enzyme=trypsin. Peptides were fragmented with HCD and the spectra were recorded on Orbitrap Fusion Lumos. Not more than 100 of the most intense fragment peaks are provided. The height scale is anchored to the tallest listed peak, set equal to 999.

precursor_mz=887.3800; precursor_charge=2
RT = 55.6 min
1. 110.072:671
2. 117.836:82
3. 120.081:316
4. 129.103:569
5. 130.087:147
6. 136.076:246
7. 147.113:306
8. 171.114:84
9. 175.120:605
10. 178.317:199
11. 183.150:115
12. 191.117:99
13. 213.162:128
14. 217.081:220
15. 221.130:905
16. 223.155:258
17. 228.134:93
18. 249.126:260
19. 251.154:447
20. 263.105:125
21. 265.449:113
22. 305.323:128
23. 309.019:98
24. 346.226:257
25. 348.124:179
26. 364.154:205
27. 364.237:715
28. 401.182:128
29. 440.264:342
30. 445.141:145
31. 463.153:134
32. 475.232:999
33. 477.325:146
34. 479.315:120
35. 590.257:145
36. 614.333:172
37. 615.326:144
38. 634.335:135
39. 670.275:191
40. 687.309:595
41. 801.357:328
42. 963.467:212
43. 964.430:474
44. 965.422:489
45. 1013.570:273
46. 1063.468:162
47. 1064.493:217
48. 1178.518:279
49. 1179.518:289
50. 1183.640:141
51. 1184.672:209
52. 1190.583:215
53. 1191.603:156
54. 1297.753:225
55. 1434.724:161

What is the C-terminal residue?
Arginine (R)

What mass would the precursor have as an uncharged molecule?
1772.745 Da, the result of (m/z minus 1.00728) times 2.

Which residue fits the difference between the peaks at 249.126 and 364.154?
A gap of 115.028 fits aspartate (D), residue mass 115.027.

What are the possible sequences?
* TFDTMDVYNPDGQDR: very strong

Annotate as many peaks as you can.
175.120 is y1+ | 475.232 is y4+ | 590.257 is y5+ | 687.309 is y6+ | 801.357 is y7+ | 401.182 is y7++ | 964.430 is y8+ | 1178.518 is y10+ | 249.126 is b2+ | 364.154 is b3+ | 221.130 is a2+ | 348.124 is int DTM | 463.153 is int DTMD | 120.081 is imm(F) | 136.076 is imm(Y) | 1179.518 is y10+ M+1

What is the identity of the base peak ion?
It is y4+ at m/z 475.232: the last 4 residues (GQDR), charge 1+.

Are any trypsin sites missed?
Missed sites: 0.

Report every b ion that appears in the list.
b2 and b3.